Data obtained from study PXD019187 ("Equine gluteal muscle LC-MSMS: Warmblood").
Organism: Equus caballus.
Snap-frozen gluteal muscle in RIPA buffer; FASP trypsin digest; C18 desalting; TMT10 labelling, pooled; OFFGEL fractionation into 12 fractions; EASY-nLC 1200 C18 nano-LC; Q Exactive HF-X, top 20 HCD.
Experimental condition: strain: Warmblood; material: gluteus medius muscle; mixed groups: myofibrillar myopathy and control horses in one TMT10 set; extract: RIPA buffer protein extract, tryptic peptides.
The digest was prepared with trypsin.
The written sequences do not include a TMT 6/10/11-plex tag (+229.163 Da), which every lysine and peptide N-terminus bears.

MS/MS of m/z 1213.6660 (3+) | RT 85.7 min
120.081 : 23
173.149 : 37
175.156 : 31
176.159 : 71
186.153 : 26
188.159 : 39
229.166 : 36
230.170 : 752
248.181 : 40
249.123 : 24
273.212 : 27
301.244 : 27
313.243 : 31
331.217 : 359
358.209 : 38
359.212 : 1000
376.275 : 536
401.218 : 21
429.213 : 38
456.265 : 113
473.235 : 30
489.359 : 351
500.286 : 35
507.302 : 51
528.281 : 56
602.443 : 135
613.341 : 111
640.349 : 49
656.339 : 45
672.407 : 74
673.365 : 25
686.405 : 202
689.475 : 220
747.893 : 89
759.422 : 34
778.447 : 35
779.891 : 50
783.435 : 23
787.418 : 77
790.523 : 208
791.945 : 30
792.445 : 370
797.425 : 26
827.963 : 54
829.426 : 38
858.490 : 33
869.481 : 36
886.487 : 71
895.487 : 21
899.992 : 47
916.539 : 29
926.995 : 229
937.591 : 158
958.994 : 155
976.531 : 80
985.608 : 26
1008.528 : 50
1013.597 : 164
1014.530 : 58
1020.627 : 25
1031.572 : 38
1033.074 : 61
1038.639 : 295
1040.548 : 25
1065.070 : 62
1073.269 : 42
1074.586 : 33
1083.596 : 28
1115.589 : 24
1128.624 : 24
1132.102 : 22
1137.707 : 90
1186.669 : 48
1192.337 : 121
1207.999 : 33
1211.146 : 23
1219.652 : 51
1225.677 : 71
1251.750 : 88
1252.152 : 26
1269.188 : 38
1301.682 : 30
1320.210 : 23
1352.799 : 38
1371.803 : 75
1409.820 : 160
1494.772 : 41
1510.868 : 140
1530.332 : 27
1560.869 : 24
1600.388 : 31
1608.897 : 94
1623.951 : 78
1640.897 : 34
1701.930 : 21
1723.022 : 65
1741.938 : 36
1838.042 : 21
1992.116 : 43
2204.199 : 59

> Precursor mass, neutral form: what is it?
M = (m/z − 1.00728) × 3 = 3637.976 Da.

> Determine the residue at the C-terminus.
Lysine (K).

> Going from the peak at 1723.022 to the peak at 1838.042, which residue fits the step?
A residue mass of 115.027, that of aspartate (D), matches the observed gap of 115.020.

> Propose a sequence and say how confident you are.
1. EPPSFVQKPDAM[+15.9949]DVLTGTNVTFTSIIK - 99%

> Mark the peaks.
376.275 (y1), 489.359 (y2), 602.443 (y3), 689.475 (y4), 790.523 (y5), 937.591 (y6), 1038.639 (y7), 1137.707 (y8), 1251.750 (y9), 1352.799 (y10), 1409.820 (y11), 1510.868 (y12), 1623.951 (y13), 1723.022 (y14), 1838.042 (y15), 1640.897 (y26^2+), 359.212 (b1), 456.265 (b2), 640.349 (b4), 787.418 (b5), 886.487 (b6), 1371.803 (b8), 686.405 (b8^2+), 792.445 (b10^2+), 827.963 (b11^2+), 958.994 (b13^2+), 1008.528 (b14^2+), 1065.070 (b15^2+), 1115.589 (b16^2+), 1020.627 (y7-H2O), 1992.116 (y17-CH4SO), 2204.199 (y19-CH4SO), 1608.897 (y26-CH4SO^2+), 783.435 (b10-H2O^2+), 331.217 (a1), 759.422 (a5), 858.490 (a6), 1192.337 (precursor-CH4SO^3+), 1207.999 (precursor-NH3^3+), 249.123 (int TF), 429.213 (int PPSF), 528.281 (int PPSFV), 656.339 (int PPSFVQ), 916.539 (int PSFVQK), 120.081 (F immonium), 230.170 (whole tag)

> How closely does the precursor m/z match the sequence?
A theoretical m/z of 1213.6701 puts the error at -3.4 ppm.